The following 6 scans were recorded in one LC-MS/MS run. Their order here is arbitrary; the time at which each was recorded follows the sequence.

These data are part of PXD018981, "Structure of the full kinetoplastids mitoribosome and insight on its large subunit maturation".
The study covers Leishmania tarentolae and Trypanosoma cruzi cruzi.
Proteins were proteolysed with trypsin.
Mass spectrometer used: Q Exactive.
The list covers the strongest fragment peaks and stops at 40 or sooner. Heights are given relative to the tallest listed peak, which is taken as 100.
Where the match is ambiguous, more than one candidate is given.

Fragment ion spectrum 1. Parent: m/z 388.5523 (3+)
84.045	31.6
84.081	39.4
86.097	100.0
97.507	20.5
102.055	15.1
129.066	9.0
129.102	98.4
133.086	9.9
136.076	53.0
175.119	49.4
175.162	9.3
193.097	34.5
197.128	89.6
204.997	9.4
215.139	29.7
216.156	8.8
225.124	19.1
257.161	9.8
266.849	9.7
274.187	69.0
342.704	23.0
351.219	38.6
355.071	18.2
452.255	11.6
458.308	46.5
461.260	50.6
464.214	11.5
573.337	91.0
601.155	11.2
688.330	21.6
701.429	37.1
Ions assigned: 175.119 -> y1; 274.187 -> y2; 458.308 -> y4; 573.337 -> y5; 701.429 -> y6; 351.219 -> y6^2; 461.260 -> y8^2; 257.161 -> y2-NH3; 342.704 -> y6-NH3^2; 452.255 -> y8-H2O^2; 225.124 -> b2-H2O; 688.330 -> b6-H2O; 102.055 -> a1; 215.139 -> a2; 464.214 -> int(GYKD); 84.045 -> imm E-H2O; 84.081 -> imm K-NH3; 86.097 -> imm L/I; 136.076 -> imm Y
Suggested sequence: ELGYKDALVR
Probability: 99%
tR = 71.7 min

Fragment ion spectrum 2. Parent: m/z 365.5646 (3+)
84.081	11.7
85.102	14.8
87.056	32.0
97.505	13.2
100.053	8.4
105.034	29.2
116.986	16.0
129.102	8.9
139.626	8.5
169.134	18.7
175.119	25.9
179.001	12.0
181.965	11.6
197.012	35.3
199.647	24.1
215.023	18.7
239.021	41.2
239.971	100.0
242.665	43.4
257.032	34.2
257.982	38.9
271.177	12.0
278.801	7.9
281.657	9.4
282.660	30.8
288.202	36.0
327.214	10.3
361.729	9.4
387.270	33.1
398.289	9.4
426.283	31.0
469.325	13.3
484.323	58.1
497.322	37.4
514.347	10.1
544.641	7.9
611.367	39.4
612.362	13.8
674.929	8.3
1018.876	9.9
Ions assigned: 175.119 -> y1; 288.202 -> y2; 387.270 -> y3; 484.323 -> y4; 242.665 -> y4^2; 327.214 -> b3; 426.283 -> b4; 497.322 -> b5; 611.367 -> b6; 271.177 -> y2-NH3; 398.289 -> a4; 469.325 -> a5; 87.056 -> imm N
Suggested sequence: VRAVANPVLR
Probability: 99%
tR = 51.5 min

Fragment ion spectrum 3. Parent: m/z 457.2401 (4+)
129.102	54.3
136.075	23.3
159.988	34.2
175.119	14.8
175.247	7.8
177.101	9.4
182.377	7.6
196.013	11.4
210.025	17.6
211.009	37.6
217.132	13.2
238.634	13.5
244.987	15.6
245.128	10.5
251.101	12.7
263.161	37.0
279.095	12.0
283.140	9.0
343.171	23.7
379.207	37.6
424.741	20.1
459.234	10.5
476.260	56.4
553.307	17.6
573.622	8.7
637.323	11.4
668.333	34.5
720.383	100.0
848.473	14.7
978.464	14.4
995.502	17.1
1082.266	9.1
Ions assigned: 175.119 -> y1; 379.207 -> y3; 476.260 -> y4; 238.634 -> y4^2; 720.383 -> y6; 848.473 -> y7; 424.741 -> y7^2; 637.323 -> y10^2; 343.171 -> b3; 553.307 -> b5; 668.333 -> b6; 978.464 -> b8; 459.234 -> y4-NH3; 217.132 -> int(PF-CO); 245.128 -> int(PF); 251.101 -> int(DY-CO); 279.095 -> int(DY); 136.075 -> imm Y
Suggested sequence: GERPLDYFKPFPGFR
Probability: 99%
tR = 124.6 min

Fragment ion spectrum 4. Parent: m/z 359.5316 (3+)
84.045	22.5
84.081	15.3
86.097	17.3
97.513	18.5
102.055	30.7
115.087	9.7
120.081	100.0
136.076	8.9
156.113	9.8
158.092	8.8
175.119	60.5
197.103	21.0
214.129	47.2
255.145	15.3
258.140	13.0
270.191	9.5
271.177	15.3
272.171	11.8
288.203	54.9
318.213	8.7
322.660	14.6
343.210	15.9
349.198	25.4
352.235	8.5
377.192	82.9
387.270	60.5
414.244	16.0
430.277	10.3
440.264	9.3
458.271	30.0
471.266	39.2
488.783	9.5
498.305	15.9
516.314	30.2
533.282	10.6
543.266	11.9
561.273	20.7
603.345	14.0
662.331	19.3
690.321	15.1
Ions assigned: 175.119 -> y1; 288.203 -> y2; 387.270 -> y3; 516.314 -> y4; 603.345 -> y5; 214.129 -> b2; 377.192 -> b3; 561.273 -> b5; 690.321 -> b6; 158.092 -> y1-NH3; 271.177 -> y2-NH3; 498.305 -> y4-H2O; 197.103 -> b2-NH3; 543.266 -> b5-H2O; 349.198 -> a3; 533.282 -> a5; 84.045 -> imm E-H2O; 86.097 -> imm L/I; 102.055 -> imm E; 136.076 -> imm Y
Suggested sequence: GRYPSEVLR
Probability: 99%
Apparently also in the isolation window: RLTSFGAAPR, charge 3, m/z 359.20; its peaks: 270.191 -> b2; 272.171 -> y2; 343.210 -> y3; 414.244 -> y4; 458.271 -> b4; 471.266 -> y5
tR = 52.7 min

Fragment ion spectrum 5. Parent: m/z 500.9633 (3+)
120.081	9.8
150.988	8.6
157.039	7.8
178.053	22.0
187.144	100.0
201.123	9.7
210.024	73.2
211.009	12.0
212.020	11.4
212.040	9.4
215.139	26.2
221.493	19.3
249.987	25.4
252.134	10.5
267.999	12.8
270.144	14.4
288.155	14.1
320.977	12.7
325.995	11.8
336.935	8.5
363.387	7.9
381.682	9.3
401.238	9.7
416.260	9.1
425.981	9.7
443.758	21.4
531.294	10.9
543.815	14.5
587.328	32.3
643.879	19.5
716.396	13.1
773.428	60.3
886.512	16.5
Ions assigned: 416.260 -> y4; 531.294 -> y5; 716.396 -> y7; 773.428 -> y8; 886.512 -> y9; 443.758 -> y9^2; 543.815 -> y11^2; 587.328 -> y12^2; 643.879 -> y13^2; 215.139 -> b2; 187.144 -> a2; 201.123 -> int(LS); 270.144 -> int(LSS-H2O); 288.155 -> int(LSS); 401.238 -> int(LLSS)
Suggested sequence: TLLSSLIGGKDAAVR
Probability: 99%
tR = 114.8 min

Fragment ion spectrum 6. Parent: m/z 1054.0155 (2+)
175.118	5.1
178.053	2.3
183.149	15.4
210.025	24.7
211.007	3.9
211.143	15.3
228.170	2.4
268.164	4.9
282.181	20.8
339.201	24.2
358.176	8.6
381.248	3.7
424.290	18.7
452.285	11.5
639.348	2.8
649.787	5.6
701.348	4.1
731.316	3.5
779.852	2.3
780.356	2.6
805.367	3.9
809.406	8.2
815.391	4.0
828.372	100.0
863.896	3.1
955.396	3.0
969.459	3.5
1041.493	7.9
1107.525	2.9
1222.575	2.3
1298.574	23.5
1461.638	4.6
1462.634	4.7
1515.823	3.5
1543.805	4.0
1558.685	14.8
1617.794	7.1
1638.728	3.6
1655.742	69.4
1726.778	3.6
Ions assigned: 175.118 -> y1; 701.348 -> y5; 815.391 -> y6; 1041.493 -> y8; 1298.574 -> y10; 649.787 -> y10^2; 1461.638 -> y11; 731.316 -> y11^2; 1558.685 -> y12; 779.852 -> y12^2; 1655.742 -> y13; 828.372 -> y13^2; 1726.778 -> y14; 863.896 -> y14^2; 268.164 -> b3; 381.248 -> b4; 452.285 -> b5; 1638.728 -> y13-NH3; 424.290 -> a5; 183.149 -> int(IP-CO); 211.143 -> int(IP); 282.181 -> int(PLA); 358.176 -> int(PPY); 639.348 -> int(PLAPPY); 780.356 -> y12^2+i; 1462.634 -> y11+i
Suggested sequence: GIPLAPPYPC(cam)PENPWGWR
Probability: 99%
tR = 135.0 min